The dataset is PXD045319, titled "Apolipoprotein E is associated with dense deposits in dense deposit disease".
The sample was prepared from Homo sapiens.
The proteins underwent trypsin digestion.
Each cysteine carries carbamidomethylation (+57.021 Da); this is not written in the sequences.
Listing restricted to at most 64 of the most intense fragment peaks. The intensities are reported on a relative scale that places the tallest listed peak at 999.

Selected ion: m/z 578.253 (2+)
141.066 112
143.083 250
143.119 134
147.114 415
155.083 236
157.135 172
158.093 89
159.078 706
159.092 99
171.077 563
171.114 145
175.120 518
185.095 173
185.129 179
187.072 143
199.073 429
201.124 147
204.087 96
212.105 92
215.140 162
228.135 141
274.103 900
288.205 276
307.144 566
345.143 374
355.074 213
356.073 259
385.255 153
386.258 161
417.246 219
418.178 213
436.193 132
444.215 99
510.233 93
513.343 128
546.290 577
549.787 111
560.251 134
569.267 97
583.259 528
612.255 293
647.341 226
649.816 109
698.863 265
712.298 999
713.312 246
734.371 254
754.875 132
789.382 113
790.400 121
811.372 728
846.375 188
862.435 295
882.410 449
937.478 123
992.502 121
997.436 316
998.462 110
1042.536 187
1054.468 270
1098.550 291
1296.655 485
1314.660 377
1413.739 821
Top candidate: TGDAVEFQ[+0.9840]CK (0.99)
Mods: deamidation on Q8 | Cleavages seen: 9 of 9 | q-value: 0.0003 | Order not shown by the fragments: none
Assignments:
b2-H2O: 141.066
y1: 147.114
b2: 159.078
b3: 274.103
y2: 307.144
b4: 345.143
y3-H2O: 418.178
y3: 436.193
b5: 444.215
y4: 583.259
y5: 712.298
y6: 811.372
y7: 882.410
y8: 997.436
y9: 1054.468